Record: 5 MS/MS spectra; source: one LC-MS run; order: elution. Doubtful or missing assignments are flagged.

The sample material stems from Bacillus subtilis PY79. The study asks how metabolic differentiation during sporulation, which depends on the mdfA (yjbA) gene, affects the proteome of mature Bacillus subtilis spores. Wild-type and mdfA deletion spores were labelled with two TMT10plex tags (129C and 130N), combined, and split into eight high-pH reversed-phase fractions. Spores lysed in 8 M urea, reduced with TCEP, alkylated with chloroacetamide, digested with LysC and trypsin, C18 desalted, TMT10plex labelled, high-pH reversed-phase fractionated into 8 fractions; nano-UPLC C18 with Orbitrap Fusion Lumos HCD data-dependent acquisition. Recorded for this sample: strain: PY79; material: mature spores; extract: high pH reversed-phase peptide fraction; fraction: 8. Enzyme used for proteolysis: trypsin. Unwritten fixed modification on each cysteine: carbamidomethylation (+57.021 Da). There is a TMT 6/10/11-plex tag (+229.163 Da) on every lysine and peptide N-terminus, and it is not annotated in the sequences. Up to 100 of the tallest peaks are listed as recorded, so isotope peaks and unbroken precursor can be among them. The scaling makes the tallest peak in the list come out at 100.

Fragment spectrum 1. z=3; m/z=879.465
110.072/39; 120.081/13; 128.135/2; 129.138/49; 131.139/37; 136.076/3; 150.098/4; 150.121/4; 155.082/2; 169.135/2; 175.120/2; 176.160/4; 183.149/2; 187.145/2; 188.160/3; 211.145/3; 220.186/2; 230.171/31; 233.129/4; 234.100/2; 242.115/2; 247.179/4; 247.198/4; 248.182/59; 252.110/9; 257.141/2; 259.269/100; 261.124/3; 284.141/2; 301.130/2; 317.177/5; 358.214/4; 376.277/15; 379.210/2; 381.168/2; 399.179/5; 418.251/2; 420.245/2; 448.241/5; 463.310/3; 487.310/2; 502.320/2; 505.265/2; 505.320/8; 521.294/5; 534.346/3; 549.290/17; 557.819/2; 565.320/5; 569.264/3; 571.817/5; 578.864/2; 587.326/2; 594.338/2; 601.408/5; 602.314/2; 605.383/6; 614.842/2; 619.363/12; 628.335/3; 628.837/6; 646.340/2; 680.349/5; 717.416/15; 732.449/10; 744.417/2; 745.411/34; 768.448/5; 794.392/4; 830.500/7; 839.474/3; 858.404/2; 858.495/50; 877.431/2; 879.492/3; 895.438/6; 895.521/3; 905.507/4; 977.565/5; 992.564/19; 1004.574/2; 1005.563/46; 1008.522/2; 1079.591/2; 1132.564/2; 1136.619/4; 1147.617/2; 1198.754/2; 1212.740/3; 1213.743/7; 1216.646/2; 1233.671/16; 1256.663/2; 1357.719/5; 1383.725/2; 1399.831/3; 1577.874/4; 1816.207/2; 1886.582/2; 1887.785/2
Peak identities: 110.072 imm H, 120.081 imm F, 128.135 reporter, 129.138 reporter, 131.139 reporter, 136.076 imm Y, 155.082 PG internal, 230.171 tag ion, 233.129 PY-CO internal, 242.115 PGS internal, 252.110 HN internal, 261.124 PY internal, 358.214 y4-NH3²⁺, 376.277 y1, 399.179 FHN internal, 420.245 a1, 448.241 b1, 487.310 y2-H2O, 505.320 y2, 521.294 a2, 549.290 b2, 571.817 b7²⁺, 594.338 PVLFH internal, 619.363 y3, 628.335 b3-H2O, 628.837 b8²⁺, 646.340 b3, 717.416 a4, 732.449 y4, 745.411 b4, 830.500 a5, 858.495 b5, 977.565 a6, 992.564 y6, 1005.563 b6, 1079.591 y7, 1136.619 y8, 1216.646 y9-NH3, 1233.671 y9, 1256.663 b8
Putative peptide: W[Dioxidation]TPVLFHNFPGSPYLNEK
Certainty: high
PTMs: dioxidation on W1; Chemical formula: C120[13C]8H184N26[15N]2O32; Protein match: Putative sporulation hydrolase CotR (cotR, O06996); Position in protein: 129-146; Species: Bacillus subtilis

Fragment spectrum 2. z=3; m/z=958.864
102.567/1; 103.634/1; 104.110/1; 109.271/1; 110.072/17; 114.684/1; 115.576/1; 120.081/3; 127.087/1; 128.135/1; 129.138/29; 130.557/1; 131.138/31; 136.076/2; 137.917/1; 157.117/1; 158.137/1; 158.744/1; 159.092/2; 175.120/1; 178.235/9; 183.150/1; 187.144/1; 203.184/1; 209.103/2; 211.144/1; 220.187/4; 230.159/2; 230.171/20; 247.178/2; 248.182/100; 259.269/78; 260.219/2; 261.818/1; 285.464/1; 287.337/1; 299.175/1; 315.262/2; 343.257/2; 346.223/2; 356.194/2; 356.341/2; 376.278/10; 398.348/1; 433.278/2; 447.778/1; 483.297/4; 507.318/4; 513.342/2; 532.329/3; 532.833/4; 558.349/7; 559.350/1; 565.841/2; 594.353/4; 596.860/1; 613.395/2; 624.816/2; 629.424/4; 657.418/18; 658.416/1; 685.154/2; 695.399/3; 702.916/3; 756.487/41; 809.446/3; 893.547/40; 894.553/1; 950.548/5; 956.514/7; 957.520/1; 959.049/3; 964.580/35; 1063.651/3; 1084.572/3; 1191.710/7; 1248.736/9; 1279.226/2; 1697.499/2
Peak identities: 110.072 imm H, 120.081 imm F, 128.135 reporter, 129.138 reporter, 131.138 reporter, 209.103 HA internal, 230.171 tag ion, 299.175 AVQ internal, 315.262 a1, 343.257 b1, 356.194 VQQ internal, 376.278 y1, 507.318 y2, 532.329 b8²⁺, 532.833 b8²⁺+i, 558.349 b3, 559.350 b3+i, 594.353 y3, 629.424 a4, 657.418 b4, 658.416 b4+i, 695.399 y4, 702.916 b12²⁺, 756.487 b5, 809.446 y5, 893.547 b6, 894.553 b6+i, 950.548 b17-H2O²⁺, 956.514 y6, 957.520 y6+i, 964.580 b7, 1063.651 b8, 1084.572 y7, 1191.710 b9, 1248.736 b10
Putative peptide: LNTVVHAVQGVGASVQQFNTSMK picked at isotope +1
Certainty: very high
PTMs: only the fixed ones; Chemical formula: C120[13C]8H211N33[15N]2O37S; Protein match: UPF0478 protein YtxG (ytxG, P40779); Position in protein: 76-98; Species: Bacillus subtilis

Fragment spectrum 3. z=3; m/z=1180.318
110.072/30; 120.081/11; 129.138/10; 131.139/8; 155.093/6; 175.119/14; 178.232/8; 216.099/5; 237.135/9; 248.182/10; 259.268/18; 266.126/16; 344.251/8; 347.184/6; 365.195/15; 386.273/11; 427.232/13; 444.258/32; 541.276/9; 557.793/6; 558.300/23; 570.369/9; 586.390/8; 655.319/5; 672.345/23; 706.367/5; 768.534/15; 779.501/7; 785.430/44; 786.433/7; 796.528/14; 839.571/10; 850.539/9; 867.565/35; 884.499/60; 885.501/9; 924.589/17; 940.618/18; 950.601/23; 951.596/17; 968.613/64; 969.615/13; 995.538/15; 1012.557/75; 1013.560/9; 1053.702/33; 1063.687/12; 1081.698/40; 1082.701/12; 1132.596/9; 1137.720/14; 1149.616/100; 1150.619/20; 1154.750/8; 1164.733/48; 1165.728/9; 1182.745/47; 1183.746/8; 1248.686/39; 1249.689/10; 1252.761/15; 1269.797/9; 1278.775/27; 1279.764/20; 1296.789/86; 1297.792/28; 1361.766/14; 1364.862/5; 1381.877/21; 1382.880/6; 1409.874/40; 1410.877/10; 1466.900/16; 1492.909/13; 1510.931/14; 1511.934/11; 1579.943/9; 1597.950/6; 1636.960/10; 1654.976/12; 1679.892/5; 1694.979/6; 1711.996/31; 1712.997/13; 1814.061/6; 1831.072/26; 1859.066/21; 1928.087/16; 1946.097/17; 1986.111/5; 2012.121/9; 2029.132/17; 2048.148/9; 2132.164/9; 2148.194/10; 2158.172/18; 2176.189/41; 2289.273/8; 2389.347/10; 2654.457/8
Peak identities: 110.072 imm H, 120.081 imm F, 129.138 reporter, 131.139 reporter, 175.119 y1, 216.099 TN internal, 237.135 VH internal, 266.126 HQ internal, 365.195 VHQ internal, 386.273 b1, 427.232 y4-NH3, 444.258 y4, 541.276 y5-NH3, 558.300 y5, 586.390 b3, 655.319 y6-NH3, 672.345 y6, 768.534 a5, 779.501 b5-NH3, 785.430 y7, 786.433 y7+i, 796.528 b5, 839.571 a6, 850.539 b6-NH3, 867.565 b6, 884.499 y8, 885.501 y8+i, 940.618 a7, 950.601 b7-H2O, 968.613 b7, 969.615 b7+i, 995.538 y9-NH3, 1012.557 y9, 1013.560 y9+i, 1053.702 a8, 1063.687 b8-H2O, 1081.698 b8, 1082.701 b8+i, 1132.596 y10-NH3, 1149.616 y10, 1150.619 y10+i, 1154.750 a9, 1164.733 b9-H2O, 1165.728 b9-H2O+i, 1182.745 b9, 1183.746 b9+i, 1248.686 y11, 1249.689 y11+i, 1278.775 b10-H2O, 1296.789 b10, 1297.792 b10+i, 1361.766 y12, 1381.877 a11, 1382.880 a11+i, 1409.874 b11, 1410.877 b11+i, 1492.909 b12-H2O, 1510.931 b12, 1511.934 b12+i, 1579.943 b13-H2O, 1597.950 b13, 1636.960 b14-H2O, 1654.976 b14, 1694.979 b15-NH3, 1711.996 b15, 1712.997 b15+i, 1831.072 a16, 1859.066 b16, 1928.087 b17-H2O, 1946.097 b17, 2029.132 b18-H2O, 2148.194 a19, 2158.172 b19-H2O, 2176.189 b19, 2289.273 b20
Putative peptide: RVTPLATITNLTSGGFSTEIVHQVLNNPTAR picked at isotope +2
Certainty: very high
PTMs: only the fixed ones; Chemical formula: C152[13C]4H259N44[15N]O48; Protein match: Putative sporulation-specific glycosylase YdhD (ydhD, O05495); Position in protein: 158-188; Species: Bacillus subtilis

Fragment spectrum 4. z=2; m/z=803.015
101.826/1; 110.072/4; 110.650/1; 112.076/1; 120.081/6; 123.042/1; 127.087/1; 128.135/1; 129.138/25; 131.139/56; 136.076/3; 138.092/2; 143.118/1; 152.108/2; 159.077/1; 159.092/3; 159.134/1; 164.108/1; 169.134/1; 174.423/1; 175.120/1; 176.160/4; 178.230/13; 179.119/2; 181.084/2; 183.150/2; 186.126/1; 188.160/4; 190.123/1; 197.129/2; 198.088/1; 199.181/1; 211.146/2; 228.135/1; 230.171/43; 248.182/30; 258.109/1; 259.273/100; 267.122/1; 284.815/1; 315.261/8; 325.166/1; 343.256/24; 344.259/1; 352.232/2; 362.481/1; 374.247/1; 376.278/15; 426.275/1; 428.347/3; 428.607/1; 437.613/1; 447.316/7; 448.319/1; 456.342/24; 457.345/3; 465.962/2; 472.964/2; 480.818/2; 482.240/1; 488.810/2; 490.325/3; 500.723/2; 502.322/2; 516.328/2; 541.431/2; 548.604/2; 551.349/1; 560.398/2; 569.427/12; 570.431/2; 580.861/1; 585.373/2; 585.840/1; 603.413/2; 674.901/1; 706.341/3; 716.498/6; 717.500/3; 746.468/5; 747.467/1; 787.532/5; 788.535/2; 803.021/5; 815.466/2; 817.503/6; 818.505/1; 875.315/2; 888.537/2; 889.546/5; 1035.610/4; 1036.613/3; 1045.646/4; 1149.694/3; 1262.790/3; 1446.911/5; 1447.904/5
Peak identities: 120.081 imm F, 128.135 reporter, 129.138 reporter, 131.139 reporter, 230.171 tag ion, 258.109 AGE internal, 315.261 a1, 343.256 b1, 344.259 b1+i, 374.247 LIF internal, 376.278 y1, 428.347 a2, 447.316 y2, 448.319 y2+i, 456.342 b2, 457.345 b2+i, 541.431 a3, 560.398 y3, 569.427 b3, 570.431 b3+i, 716.498 b4, 717.500 b4+i, 746.468 y5, 747.467 y5+i, 787.532 b5, 788.535 b5+i, 817.503 y6, 818.505 y6+i, 888.537 y7, 889.546 y7+i, 1035.610 y8, 1036.613 y8+i
Putative peptide: LLIFAAGELAK picked at isotope +1
Certainty: very high
PTMs: only the fixed ones; Chemical formula: C71[13C]8H132N14[15N]2O18; Protein match: Urease subunit gamma (ureA, P75030); Position in protein: 11-21; Species: Bacillus subtilis

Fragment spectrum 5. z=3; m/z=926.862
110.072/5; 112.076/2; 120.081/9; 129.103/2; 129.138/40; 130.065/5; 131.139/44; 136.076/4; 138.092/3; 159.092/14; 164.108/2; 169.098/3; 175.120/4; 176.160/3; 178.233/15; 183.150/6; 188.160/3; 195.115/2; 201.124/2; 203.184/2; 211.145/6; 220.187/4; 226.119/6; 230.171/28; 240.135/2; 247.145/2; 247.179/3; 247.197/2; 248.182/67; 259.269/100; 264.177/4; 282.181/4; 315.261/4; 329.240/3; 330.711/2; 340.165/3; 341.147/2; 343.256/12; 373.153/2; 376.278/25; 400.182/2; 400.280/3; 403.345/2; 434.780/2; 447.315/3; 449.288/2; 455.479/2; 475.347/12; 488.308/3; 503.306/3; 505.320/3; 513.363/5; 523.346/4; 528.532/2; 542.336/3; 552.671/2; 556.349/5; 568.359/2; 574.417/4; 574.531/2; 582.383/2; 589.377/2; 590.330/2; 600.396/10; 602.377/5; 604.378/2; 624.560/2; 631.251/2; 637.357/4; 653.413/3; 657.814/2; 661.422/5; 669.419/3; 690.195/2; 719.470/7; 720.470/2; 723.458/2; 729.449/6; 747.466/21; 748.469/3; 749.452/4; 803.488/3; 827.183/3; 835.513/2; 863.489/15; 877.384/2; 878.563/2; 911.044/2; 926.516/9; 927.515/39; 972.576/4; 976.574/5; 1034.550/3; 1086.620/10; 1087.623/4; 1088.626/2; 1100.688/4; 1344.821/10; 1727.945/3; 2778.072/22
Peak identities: 120.081 imm F, 129.138 reporter, 131.139 reporter, 159.092 imm W, 230.171 tag ion, 315.261 a1, 340.165 PQN internal, 343.256 b1, 376.278 y1, 400.280 b2, 475.347 y2, 513.363 b3, 574.417 y3, 582.383 b4-H2O, 600.396 b4, 719.470 a5, 720.470 a5+i, 729.449 b5-H2O, 747.466 b5, 748.469 b5+i, 972.576 b7, 1086.620 b8, 1087.623 b8+i, 1088.626 b8+2i
Putative peptide: LGLSFPQNWLLLSDQFN[Deamidated]VVK picked at isotope +1
Certainty: low
Other contenders: LGLSFPQNWLLLSDQFNVVK picked at isotope +2 (very low); LGLSFPQNWLLLSDQ[Deamidated]FNVVK picked at isotope +1 (very low)